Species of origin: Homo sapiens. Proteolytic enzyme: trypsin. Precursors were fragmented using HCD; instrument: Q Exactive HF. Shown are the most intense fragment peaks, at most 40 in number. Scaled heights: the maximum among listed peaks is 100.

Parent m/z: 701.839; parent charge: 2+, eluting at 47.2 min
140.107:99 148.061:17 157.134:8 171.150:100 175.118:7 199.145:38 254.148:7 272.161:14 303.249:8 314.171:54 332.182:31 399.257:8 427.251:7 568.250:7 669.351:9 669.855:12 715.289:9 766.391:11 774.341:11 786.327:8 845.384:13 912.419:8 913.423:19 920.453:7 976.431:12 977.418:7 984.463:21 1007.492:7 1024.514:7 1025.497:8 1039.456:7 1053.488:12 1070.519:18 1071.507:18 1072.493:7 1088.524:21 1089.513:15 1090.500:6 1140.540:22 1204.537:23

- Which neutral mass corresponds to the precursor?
  1401.663 Da, where the mass equals 2 times (m/z − 1.00728).

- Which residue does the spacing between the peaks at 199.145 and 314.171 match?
  It works out to 115.026, which fits aspartate (D) (residue mass 115.027).

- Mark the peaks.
  148.061	y1 +E
332.182	y2 +K(prop)
774.341	y6
845.384	y7 +A
976.431	y8 +M
1089.513	y9 +L
1204.537	y10 +D
199.145	b2 +VV
314.171	b3 +D
427.251	b4 +L
766.391	b7 +MAH
913.423	b8 +M(ox)
984.463	b9 +A
1071.507	b10 +S
1072.493	y9-NH3
1140.540	y10-CH4SO
1053.488	b10-H2O
171.150	a2
254.148	int. SK(prop)-H2O
272.161	int. SK(prop)

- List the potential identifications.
  VVDLMAHM(ox)ASK(prop)E
Estimated confidence: 0.90

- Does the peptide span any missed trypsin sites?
  No missed cleavages.

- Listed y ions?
  y1, y2, y6, y7, y8, y9 and y10.